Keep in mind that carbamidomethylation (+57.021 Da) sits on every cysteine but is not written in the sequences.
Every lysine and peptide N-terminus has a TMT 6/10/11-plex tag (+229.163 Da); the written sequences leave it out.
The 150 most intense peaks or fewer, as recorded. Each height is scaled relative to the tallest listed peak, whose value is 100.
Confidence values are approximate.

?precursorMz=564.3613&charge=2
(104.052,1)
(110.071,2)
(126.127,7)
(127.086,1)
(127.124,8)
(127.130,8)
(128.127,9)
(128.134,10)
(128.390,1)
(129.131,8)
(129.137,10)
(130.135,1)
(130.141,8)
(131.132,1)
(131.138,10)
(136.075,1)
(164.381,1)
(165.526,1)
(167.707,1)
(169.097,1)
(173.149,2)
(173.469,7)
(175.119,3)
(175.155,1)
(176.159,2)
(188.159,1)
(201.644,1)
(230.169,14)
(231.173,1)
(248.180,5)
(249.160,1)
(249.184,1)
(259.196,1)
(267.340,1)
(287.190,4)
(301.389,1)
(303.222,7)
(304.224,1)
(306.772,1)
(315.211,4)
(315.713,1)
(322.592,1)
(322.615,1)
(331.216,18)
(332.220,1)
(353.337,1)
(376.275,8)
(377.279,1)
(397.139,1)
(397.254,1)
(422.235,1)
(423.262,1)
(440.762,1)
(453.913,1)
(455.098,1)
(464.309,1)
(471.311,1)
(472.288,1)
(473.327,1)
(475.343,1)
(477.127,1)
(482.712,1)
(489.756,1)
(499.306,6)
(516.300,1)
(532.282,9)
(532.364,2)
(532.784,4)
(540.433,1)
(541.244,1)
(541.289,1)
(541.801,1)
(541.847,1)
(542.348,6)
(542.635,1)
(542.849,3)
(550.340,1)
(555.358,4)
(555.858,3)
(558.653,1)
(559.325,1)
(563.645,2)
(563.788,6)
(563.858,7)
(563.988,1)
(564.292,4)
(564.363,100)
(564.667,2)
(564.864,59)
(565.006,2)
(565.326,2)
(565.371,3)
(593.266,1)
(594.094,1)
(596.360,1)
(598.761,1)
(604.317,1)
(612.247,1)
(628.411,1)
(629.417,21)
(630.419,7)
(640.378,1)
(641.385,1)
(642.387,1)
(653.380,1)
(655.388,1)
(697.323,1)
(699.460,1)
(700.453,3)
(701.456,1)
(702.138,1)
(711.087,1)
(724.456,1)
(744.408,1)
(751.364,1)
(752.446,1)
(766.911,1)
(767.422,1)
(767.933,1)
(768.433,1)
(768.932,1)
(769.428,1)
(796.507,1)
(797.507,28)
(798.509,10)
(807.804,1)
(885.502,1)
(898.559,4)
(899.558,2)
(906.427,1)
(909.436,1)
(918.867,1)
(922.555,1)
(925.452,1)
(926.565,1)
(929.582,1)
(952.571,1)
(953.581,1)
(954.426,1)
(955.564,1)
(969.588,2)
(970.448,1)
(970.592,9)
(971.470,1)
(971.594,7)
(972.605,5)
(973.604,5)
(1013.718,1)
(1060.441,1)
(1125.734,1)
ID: TPAPGVK (99%)
Chemical formula: C46[13C]8H92N10[15N]2O13 | Matched intensity: 70% | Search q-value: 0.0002 | Organism: Chaetomium thermophilum | Neutral mass: 1126.708 Da | Order not fixed by the main ion series: none
Annotation:
- reporter, 126.127
- reporter, 127.124
- reporter, 127.130
- reporter, 128.127
- reporter, 128.134
- reporter, 129.131
- reporter, 129.137
- reporter, 130.135
- reporter, 130.141
- reporter, 131.132
- reporter, 131.138
- int. PA, 169.097
- cleaved tag, 230.169
- cleaved tag iso1, 231.173
- a1, 303.222
- a1 iso1, 304.224
- y4++, 315.211
- y4++ iso1, 315.713
- b1, 331.216
- b1 iso1, 332.220
- y1, 376.275
- y1 iso1, 377.279
- int. PAPGV, 422.235
- a3, 471.311
- y2, 475.343
- b3, 499.306
- y3, 532.364
- precursor-H2O++, 555.358
- precursor-H2O++ iso1, 555.858
- precursor++, 564.363
- precursor++ iso1, 564.864
- b4, 596.360
- y4, 629.417
- y4 iso1, 630.419
- b5, 653.380
- y5, 700.453
- y5 iso1, 701.456
- a6, 724.456
- b6, 752.446
- y6, 797.507
- y6 iso1, 798.509

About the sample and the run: Species: Thermochaetoides thermophila. Recorded for this sample: strain: CGMCC 3.17990; material: mycelium; medium: CCM medium; time: 3 days growth; temperature: 30, 50 and 55 °C mixed in one TMT set; fraction: 14. The proteins had been digested by trypsin. Run on Q Exactive Plus, fragmented with HCD.